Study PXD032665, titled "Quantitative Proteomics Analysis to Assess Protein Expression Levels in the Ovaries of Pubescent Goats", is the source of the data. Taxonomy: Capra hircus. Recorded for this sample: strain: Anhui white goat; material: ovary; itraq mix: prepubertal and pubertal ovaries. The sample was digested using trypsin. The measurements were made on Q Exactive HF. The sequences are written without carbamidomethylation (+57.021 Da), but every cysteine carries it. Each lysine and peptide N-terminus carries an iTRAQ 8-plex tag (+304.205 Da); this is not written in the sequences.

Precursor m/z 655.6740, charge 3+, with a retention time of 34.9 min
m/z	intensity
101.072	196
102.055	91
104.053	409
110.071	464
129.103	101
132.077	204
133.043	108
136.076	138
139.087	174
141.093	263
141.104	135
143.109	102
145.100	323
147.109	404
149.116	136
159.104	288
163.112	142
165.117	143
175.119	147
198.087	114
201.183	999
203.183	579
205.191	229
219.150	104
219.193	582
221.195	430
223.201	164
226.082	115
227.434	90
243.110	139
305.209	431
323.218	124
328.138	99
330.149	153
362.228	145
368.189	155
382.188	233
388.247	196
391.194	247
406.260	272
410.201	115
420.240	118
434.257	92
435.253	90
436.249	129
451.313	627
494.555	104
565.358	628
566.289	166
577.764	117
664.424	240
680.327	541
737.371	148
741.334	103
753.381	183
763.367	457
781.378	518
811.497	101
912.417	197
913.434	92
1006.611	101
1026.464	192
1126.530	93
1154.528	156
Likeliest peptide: TCNTMNQFVNK (confident)
Mods: only the fixed ones
Intensity explained: 37%
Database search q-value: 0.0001
Species: Capra hircus
Residues whose order the peaks leave open: none
Ion assignments:
y1: 451.313
y2: 565.358
y3: 664.424
y4: 811.497
b1: 406.260
b2: 566.289
b3: 680.327
b4: 781.378
b5: 912.417
b6: 1026.464
b7: 1154.528
b4-18: 763.367
a4: 753.381
a7: 1126.530
imm(Q): 101.072
imm(M): 104.053
imm(C(cam)): 133.043
intact tag: 305.209